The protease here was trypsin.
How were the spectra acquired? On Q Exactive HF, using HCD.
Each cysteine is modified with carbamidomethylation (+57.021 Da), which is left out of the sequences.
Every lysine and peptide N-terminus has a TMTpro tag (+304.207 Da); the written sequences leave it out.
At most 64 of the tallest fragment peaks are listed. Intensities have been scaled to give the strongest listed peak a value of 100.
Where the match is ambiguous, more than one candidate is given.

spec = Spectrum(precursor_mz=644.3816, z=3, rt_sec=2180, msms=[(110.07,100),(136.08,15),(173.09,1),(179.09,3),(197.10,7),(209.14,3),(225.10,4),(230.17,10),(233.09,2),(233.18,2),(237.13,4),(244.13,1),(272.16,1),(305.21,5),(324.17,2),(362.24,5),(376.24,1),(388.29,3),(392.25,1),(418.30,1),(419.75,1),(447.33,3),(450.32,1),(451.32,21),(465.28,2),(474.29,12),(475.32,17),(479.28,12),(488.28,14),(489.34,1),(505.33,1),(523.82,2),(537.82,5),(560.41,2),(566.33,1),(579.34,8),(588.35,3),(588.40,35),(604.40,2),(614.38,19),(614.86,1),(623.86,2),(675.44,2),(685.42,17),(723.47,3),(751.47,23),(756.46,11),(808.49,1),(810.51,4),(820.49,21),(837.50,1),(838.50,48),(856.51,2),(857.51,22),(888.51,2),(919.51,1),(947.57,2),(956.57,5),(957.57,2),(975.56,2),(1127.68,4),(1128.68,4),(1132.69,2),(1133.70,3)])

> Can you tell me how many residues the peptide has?
Residue count: 12.

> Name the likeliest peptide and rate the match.
GLIYSHVTAAYK, confident

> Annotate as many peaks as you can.
y1 +K	451.32
y2 +Y	614.38
y3 +A	685.42
y4 +A	756.46
y5 +T	857.51
y6 +V	956.57
b1 +G	362.24
b2 +L	475.32
b3 +I	588.40
b4 +Y	751.47
b5 +S	838.50
b6 +H	975.56
b6^2	488.28
b7^2 +V	537.82
b8^2 +T	588.35
b9^2 +A	623.86
b5-18	820.49
b6-18^2	479.28
b8-18^2	579.34
b9-18^2	614.86
a2	447.33
a3	560.41
a4	723.47
a5	810.51
a6	947.57
TA internal	173.09
SH-28 internal	197.10
HV-28 internal	209.14
SH internal	225.10
HV internal	237.13
TAA internal	244.13
VTA internal	272.16
SHV internal	324.17
immonium H	110.07
immonium Y	136.08
cleaved tag	305.21

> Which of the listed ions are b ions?
b1, b2, b3, b4, b5, b6, b7, b8 and b9.

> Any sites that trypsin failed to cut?
None.

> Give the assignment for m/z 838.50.
The peak at m/z 838.50 is the ion b5, which here means the first 5 residues (GLIYS), charge 1+.

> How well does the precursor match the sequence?
The calculated m/z is 644.3797, so the error is +2.9 ppm.